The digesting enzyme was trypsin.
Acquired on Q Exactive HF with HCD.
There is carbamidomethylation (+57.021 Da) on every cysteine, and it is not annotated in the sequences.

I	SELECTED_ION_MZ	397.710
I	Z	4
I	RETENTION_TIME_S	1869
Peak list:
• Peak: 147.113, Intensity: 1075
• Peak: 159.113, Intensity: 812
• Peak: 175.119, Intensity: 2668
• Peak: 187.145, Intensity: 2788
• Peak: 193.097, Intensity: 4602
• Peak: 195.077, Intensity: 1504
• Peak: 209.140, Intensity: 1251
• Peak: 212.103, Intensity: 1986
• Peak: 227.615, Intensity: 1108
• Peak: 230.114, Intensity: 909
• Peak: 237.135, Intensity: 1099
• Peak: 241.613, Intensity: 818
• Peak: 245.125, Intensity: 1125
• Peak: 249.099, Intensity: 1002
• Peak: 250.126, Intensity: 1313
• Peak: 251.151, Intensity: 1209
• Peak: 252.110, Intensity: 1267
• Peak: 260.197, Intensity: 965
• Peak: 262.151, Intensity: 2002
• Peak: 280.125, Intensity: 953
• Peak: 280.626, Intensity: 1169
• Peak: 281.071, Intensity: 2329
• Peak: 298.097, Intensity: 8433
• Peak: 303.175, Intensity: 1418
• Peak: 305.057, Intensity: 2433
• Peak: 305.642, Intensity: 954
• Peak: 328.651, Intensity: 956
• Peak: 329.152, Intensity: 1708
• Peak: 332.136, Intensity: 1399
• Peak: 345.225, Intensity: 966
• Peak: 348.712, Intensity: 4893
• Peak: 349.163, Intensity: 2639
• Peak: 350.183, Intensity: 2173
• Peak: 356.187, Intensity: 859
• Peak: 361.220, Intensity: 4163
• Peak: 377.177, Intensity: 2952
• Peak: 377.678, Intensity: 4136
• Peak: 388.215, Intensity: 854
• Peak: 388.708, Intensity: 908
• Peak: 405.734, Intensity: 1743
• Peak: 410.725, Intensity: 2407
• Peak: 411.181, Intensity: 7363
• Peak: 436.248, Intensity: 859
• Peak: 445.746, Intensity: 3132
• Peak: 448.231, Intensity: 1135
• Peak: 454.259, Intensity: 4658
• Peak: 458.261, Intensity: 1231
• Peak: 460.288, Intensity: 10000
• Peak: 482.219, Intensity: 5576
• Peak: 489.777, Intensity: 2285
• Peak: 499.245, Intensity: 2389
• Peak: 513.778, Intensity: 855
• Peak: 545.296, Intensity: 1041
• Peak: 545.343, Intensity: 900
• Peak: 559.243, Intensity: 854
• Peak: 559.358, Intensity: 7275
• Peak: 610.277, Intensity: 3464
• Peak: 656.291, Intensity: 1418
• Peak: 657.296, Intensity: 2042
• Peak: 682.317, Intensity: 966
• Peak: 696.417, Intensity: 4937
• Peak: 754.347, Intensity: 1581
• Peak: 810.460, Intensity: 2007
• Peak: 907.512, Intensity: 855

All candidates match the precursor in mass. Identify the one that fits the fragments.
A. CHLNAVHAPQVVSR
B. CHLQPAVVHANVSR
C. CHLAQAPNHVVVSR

The answer is C, CHLAQAPNHVVVSR. Matched fragment ions of the b and y series: 6 for A, 5 for B and 19 for C.

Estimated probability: 99%
Peak identities: 175.119 y1 | 209.140 internal HV-CO | 212.103 internal PN | 237.135 internal HV | 241.613 b4++ | 245.125 y2-NH3 | 251.151 internal HL | 252.110 internal NH | 262.151 y2 | 298.097 b2 | 303.175 y8+++ | 305.642 b5++ | 348.712 y6++ | 349.163 internal PNH | 361.220 y3 | 405.734 y7++ | 411.181 b3 | 445.746 y8-NH3++ | 448.231 internal PNHV | 454.259 y8++ | 460.288 y4 | 482.219 b4 | 489.777 y9++ | 545.296 y10-NH3++ | 559.358 y5 | 610.277 b5 | 696.417 y6 | 810.460 y7 | 907.512 y8